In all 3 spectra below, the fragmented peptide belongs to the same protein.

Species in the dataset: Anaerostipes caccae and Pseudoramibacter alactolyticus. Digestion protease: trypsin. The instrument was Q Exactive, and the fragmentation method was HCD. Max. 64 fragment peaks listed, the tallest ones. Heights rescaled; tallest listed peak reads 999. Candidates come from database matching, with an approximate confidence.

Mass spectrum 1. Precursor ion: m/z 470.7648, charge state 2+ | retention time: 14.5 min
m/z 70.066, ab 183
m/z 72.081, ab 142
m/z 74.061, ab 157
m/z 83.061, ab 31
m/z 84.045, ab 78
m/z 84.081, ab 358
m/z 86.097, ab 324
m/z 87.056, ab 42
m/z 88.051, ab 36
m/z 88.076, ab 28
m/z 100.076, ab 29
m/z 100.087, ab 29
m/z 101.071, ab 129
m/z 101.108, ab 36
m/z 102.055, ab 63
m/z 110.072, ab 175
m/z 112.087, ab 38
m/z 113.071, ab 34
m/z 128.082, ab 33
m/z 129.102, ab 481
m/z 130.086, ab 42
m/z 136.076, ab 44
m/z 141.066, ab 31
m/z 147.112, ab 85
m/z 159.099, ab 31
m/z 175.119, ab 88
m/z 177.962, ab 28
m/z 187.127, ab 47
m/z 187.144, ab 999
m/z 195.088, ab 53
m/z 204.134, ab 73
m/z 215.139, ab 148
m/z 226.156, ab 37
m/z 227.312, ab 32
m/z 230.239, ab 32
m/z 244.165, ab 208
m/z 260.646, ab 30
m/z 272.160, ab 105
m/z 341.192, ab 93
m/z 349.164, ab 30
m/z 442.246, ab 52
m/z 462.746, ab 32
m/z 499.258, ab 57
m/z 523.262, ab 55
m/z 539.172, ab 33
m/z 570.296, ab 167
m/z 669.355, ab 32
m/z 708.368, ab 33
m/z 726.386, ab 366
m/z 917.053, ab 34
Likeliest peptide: TIGVAGTHGK 0.99
Peak annotations: imm. V at 72.081; a1+ at 74.061; imm. K-NH3 at 84.081; imm. L/I at 86.097; imm. K at 101.108; imm. H at 110.072; y1-H2O+ at 129.102; y1-NH3+ at 130.086; y1+ at 147.112; a2+ at 187.144; int(HG) at 195.088; y2+ at 204.134; b2+ at 215.139; a3+ at 244.165; b3+ at 272.160; y3+ at 341.192; y4+ at 442.246; y5+ at 499.258; y6+ at 570.296; y8-H2O+ at 708.368; y8+ at 726.386

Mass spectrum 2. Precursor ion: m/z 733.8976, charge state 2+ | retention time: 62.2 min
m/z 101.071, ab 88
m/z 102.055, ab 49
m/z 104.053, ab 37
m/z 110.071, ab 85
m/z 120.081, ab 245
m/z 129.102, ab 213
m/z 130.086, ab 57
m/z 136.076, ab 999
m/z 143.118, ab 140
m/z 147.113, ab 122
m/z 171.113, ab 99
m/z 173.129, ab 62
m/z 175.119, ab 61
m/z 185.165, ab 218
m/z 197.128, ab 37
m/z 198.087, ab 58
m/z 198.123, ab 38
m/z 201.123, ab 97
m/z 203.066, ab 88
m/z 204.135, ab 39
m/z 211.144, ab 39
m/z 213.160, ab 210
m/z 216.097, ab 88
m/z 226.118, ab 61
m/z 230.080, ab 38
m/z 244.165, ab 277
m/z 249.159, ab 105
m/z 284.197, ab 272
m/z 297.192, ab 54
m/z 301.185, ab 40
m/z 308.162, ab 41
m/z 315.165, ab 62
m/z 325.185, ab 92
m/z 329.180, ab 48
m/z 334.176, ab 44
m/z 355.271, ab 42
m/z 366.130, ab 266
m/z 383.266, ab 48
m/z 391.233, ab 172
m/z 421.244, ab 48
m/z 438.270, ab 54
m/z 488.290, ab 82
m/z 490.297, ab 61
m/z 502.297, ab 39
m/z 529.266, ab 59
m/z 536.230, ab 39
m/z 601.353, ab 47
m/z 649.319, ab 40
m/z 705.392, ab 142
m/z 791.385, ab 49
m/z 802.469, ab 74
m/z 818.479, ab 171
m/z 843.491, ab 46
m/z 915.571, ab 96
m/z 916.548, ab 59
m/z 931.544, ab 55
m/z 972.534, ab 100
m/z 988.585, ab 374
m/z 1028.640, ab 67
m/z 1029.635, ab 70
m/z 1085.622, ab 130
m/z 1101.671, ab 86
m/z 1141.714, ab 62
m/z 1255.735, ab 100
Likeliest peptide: SDYLGLLSQVFPK 0.99
Peak annotations: imm. Q at 101.071; imm. F at 120.081; y1-H2O+ at 129.102; y1-NH3+ at 130.086; imm. Y at 136.076; int(LG-CO) at 143.118; y1+ at 147.113; int(LG) at 171.113; int(LS-CO) at 173.129; int(SQ-H2O) at 198.087; int(LS) at 201.123; b2+ at 203.066; int(SQ) at 216.097; y2+ at 244.165; int(LGL) at 284.197; int(SQV) at 315.165; int(LSQ) at 329.180; int(YLG) at 334.176; b3+ at 366.130; y3+ at 391.233; y4+ at 490.297; b5+ at 536.230; b6+ at 649.319; y6+ at 705.392; y7+ at 818.479; y9+ at 988.585; y10+ at 1101.671

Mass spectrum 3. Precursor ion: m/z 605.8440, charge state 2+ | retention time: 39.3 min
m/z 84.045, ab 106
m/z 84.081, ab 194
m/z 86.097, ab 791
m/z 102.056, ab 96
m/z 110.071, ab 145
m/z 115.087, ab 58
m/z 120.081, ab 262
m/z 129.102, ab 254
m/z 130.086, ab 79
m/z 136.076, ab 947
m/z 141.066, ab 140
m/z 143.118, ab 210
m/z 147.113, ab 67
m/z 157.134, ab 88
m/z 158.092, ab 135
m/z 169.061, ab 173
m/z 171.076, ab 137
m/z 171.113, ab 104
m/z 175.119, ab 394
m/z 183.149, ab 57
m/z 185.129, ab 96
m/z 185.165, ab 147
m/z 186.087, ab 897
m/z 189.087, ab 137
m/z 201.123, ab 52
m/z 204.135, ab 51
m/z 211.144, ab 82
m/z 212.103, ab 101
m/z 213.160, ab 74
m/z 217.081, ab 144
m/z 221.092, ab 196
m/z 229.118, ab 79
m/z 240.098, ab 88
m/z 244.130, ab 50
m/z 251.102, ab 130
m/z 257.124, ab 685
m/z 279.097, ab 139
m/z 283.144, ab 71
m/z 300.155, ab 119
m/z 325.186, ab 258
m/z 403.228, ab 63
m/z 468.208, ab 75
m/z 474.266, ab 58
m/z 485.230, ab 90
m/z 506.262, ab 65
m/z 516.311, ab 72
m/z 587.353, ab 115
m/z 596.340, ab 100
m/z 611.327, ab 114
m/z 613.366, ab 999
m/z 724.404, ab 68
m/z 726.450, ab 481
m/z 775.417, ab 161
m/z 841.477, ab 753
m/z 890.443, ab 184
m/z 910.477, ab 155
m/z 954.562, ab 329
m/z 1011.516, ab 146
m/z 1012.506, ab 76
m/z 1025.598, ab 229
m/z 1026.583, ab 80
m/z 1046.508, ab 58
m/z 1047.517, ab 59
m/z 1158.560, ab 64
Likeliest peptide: ANALDIPLVER 0.99
Peak annotations: imm. E-H2O at 84.045; imm. L/I at 86.097; imm. E at 102.056; int(AL-CO) at 157.134; a2+ at 158.092; b2-NH3+ at 169.061; y1+ at 175.119; int(IP-CO) at 183.149; int(AL) at 185.129; int(LV-CO) at 185.165; b2+ at 186.087; int(LD-CO) at 201.123; int(IP) at 211.144; int(LV) at 213.160; int(LD) at 229.118; b3-NH3+ at 240.098; b3+ at 257.124; int(ALD) at 300.155; y3+ at 403.228; b5-NH3+ at 468.208; b5+ at 485.230; y4+ at 516.311; y5-NH3+ at 596.340; y5+ at 613.366; y6+ at 726.450; y7+ at 841.477; y8+ at 954.562; y9+ at 1025.598

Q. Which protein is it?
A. UDP-N-acetylmuramate--L-alanine ligase (murC, E6MGN3, Pseudoramibacter alactolyticus).

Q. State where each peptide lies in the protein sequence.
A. ANALDIPLVER (93-103), SDYLGLLSQVFPK (104-116), TIGVAGTHGK (117-126).

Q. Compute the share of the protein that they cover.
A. The coverage comes to 34 of 480 residues, or 7%.